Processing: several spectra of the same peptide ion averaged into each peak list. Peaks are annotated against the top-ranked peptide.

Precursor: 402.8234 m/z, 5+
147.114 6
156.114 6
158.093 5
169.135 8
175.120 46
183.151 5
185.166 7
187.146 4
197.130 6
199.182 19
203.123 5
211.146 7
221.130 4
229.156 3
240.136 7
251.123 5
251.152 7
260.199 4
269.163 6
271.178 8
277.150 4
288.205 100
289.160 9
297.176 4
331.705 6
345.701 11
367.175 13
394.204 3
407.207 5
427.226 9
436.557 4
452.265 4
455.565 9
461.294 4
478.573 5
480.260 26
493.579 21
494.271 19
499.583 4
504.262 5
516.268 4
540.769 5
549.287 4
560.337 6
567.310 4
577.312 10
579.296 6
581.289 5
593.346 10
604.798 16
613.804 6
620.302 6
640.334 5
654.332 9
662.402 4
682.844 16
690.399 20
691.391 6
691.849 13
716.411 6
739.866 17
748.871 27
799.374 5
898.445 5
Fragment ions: y2 (288.21), y1 (175.12), b13++ (748.87), b13-H2O++ (739.87), b10-H2O++ (604.80), b12-H2O++ (682.84), b12++ (691.85), b11-H2O++ (654.33), y2-NH3 (271.18), b2-H2O (240.14), b10++ (613.80), b9-H2O++ (540.77), y1-NH3 (158.09), b5-H2O (581.29), b13+++ (499.58)
Leading candidate: EKGFHVERDQVGNILIR
P(correct): 0.90
Cleavages seen: 5 of 16 | From protein: Cytosol non-specific dipeptidase (pepD, P15288) | Residues: 42-58 | Taxon: Escherichia coli | Stretches of unproven order: E1-Q10, V11-G12

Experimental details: Sampled organism(s): Escherichia coli. How were the ions fragmented? By HCD.